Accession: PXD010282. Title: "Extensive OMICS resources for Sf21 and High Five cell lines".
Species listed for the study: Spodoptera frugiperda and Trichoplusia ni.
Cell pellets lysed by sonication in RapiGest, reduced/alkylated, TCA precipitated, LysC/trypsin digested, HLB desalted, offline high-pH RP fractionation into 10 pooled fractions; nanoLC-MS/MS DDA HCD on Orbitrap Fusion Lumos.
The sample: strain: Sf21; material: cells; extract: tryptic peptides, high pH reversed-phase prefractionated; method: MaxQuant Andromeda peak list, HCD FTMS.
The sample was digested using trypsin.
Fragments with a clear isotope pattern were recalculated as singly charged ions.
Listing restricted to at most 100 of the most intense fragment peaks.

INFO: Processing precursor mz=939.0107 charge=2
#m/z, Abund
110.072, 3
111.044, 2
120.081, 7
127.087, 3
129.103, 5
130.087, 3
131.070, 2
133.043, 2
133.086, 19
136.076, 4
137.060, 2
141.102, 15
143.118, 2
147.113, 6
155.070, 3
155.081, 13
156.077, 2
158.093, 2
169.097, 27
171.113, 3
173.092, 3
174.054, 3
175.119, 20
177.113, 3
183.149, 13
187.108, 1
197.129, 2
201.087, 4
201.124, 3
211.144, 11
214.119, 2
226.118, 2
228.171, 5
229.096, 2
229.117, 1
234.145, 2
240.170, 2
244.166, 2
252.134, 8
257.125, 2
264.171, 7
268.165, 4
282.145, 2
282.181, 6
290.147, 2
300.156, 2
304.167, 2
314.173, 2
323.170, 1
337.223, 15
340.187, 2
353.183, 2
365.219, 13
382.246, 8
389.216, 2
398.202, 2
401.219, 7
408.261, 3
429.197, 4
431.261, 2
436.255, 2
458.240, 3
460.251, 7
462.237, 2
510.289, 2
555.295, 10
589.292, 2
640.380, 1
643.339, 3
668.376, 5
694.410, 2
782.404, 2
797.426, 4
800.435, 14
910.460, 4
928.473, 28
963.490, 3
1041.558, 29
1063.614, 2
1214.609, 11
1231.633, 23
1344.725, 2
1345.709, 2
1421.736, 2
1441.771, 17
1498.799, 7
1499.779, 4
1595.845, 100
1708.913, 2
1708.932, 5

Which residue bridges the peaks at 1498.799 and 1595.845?
A difference of 97.046 is observed; it matches proline (P), residue mass 97.053.

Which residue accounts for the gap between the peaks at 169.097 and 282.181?
The peaks are 113.084 apart, matching leucine or isoleucine (L/I) with residue mass 113.084.

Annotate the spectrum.
| m/z | ion |
|---|---|
| 175.119 | y1 |
| 290.147 | y2 |
| 389.216 | y3 |
| 460.251 | y4 |
| 589.292 | y5 |
| 928.473 | y8 |
| 1041.558 | y9 |
| 1231.633 | y10 |
| 1344.725 | y11 |
| 1441.771 | y12 |
| 1498.799 | y13 |
| 1595.845 | y14 |
| 1708.932 | y15 |
| 169.097 | b2 |
| 282.181 | b3 |
| 436.255 | b5 |
| 158.093 | y1-NH3 |
| 782.404 | y7-NH3 |
| 910.460 | y8-H2O |
| 1214.609 | y10-NH3 |
| 264.171 | b3-H2O |
| 141.102 | a2 |
| 408.261 | a5 |
| 127.087 | internal PG-CO |
| 143.118 | internal AV-CO |
| 155.081 | internal PG |
| 171.113 | internal AV |
| 173.092 | internal EA-CO |
| 183.149 | internal PL-CO |
| 201.087 | internal EA |
| 211.144 | internal PL |
| 252.134 | internal PGP |
| 268.165 | internal LPG |
| 282.145 | internal EAV-H2O |
| 300.156 | internal EAV |
| 304.167 | internal LW[Trp->Kynurenin] |
| 314.173 | internal LEA |
| 340.187 | internal LEP |
| 365.219 | internal PLPG |
| 401.219 | internal PLW[Trp->Kynurenin] |
| 458.240 | internal GPLW[Trp->Kynurenin] |
| 510.289 | internal PLEAV |
| 555.295 | internal PGPLW[Trp->Kynurenin] |
| 668.376 | internal PGPLW[Trp->Kynurenin]L |

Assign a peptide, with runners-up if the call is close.
APLPGPLW[Trp->Kynurenin]LEPLEAVDR
Confidence: 90%

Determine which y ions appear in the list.
y1, y2, y3, y4, y5, y8, y9, y10, y11, y12, y13, y14 and y15.

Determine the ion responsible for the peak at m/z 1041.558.
The peak at m/z 1041.558 is the ion y9, which here means the last 9 residues (LEPLEAVDR), charge 1+.

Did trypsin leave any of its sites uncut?
None present.

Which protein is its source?
Carboxylic ester hydrolase (SFRICE025689.2, A0A2H1WXB4, Spodoptera frugiperda), residues 61 to 77 (other genes whose proteins hold it: 1).